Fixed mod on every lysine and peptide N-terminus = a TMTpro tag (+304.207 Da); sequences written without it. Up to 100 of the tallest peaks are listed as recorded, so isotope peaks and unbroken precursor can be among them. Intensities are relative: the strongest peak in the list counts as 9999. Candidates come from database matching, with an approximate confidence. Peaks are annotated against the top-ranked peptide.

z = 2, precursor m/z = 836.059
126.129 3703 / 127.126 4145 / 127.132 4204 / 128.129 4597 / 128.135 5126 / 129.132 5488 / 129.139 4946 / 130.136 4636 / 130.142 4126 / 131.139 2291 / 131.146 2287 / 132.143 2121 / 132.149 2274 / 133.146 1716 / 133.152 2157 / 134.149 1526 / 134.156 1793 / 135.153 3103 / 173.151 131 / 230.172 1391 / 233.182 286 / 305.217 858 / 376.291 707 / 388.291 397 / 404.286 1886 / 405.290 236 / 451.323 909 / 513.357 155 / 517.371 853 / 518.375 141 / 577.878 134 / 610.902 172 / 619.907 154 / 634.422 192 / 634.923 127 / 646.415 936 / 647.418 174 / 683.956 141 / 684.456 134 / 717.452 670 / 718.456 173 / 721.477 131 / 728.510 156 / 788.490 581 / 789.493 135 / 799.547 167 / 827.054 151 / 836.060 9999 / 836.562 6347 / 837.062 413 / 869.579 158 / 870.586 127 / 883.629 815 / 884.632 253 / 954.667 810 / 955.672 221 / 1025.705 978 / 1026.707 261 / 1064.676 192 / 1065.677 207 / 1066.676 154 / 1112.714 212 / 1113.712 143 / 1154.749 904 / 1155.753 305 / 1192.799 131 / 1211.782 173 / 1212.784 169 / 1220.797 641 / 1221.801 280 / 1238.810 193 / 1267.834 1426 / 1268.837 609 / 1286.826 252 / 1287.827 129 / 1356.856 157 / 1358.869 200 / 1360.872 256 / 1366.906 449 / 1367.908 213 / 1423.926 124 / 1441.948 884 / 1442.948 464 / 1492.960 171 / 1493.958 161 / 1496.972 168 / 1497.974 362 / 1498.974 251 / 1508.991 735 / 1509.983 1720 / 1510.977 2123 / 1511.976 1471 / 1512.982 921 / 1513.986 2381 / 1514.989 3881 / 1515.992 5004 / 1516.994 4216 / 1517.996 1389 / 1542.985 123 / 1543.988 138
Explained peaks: tag reporter at 126.129; tag reporter at 127.126; tag reporter at 127.132; tag reporter at 128.129; tag reporter at 128.135; tag reporter at 129.132; tag reporter at 129.139; tag reporter at 130.136; tag reporter at 130.142; tag reporter at 131.139; tag reporter at 131.146; tag reporter at 132.143; tag reporter at 132.149; tag reporter at 133.146; tag reporter at 133.152; tag reporter at 134.149; tag reporter at 134.156; tag reporter at 135.153; whole tag at 305.217; a(1) at 376.291; b(1) at 404.286; b(1) 13C at 405.290; y(1) at 451.323; y(4) 2+ at 513.357; b(2) at 517.371; b(2) 13C at 518.375; y(5) 2+ at 577.878; b(6) 2+ at 610.902; y(6) 2+ at 634.422; y(6) 2+ 13C at 634.923; b(3) at 646.415; b(3) 13C at 647.418; b(4) at 717.452; b(4) 13C at 718.456; b(5) at 788.490; b(5) 13C at 789.493; precursor-H2O 2+ at 827.054; precursor 2+ at 836.060; precursor 2+ 13C at 836.562; precursor 2+ 13C2 at 837.062; y(2) at 883.629; y(2) 13C at 884.632; y(3) at 954.667; y(3) 13C at 955.672; y(4) at 1025.705; y(4) 13C at 1026.707; y(5) at 1154.749; y(5) 13C at 1155.753; a(6) at 1192.799; b(6) at 1220.797; b(6) 13C at 1221.801; y(6) at 1267.834; y(6) 13C at 1268.837
What it could be:
- VIEAAKK, probability 0.98
Modifications: only the fixed ones | Intensity explained: 74% | Protein: Hydroxyacylglutathione hydrolase, mitochondrial (Hagh, Q99KB8) | Residues: 85-91 | Protein's organism: Mus musculus | Observed mass: 1670.103 Da | Order taken from the database: none

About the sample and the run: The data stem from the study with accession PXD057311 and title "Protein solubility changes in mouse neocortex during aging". Species: Mus musculus. The sample: run type: fraction series; material: neocortex; fraction: basic pH fraction 20. Digestion enzyme: trypsin. Fragment spectra were generated by HCD and measured on Orbitrap Exploris 480.